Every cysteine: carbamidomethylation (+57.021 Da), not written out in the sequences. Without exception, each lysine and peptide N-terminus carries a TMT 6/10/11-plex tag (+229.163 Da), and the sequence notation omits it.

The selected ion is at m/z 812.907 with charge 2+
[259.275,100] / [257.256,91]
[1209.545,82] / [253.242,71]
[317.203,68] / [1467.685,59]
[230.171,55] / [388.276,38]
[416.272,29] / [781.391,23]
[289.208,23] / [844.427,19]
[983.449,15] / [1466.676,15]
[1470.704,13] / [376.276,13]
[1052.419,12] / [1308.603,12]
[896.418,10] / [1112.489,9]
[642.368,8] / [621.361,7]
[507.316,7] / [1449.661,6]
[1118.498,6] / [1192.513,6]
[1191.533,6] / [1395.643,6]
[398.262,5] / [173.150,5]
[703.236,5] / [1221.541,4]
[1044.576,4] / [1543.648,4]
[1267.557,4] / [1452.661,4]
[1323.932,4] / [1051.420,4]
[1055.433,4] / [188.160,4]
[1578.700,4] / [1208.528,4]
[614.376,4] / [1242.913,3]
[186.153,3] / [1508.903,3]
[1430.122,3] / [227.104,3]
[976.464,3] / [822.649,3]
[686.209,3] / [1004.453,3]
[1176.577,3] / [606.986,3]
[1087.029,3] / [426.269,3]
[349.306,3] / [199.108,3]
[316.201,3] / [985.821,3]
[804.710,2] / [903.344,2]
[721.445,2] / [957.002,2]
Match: SVPESDCNMK, 0.99
Modifications: only the fixed ones
Theoretical neutral mass: 1623.8002 Da
Bond coverage: 9 of 9
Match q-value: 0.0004
Protein: WSC domain-containing protein (AM593_09035, A0A3L5TS35)
Location: 96-105
Protein's organism: Mytilus galloprovincialis
Observed mass: 1623.799 Da
Order not fixed by the main ion series: none
Fragment assignments:
y1: 376.276
y2: 507.316
y3: 621.361
y4: 781.391
y5: 896.418
y6: 983.449
y7: 1112.489
y8: 1209.545
y9: 1308.603
b1: 317.203
b2: 416.272
b4: 642.368
b6: 844.427
b7: 1004.453
b8: 1118.498
y8-H2O: 1191.533
y8-NH3: 1192.513
b2-H2O: 398.262
a1: 289.208
a2: 388.276
a4: 614.376
a7: 976.464
int PE-CO: 199.108
int PE: 227.104
int PESDCN: 703.236
tag ion: 230.171

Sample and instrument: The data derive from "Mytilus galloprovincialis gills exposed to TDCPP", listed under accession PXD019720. Derived from Mytilus galloprovincialis. Experimental condition: run type: fraction series; material: gills; mixed conditions: control, solvent control (acetone) and TDCPP 10 µg/L at 7 and 28 days; extract: high pH reversed-phase peptide fraction; fraction: fraction 3. The digestion used trypsin. Acquisition instrument: LTQ Orbitrap Elite.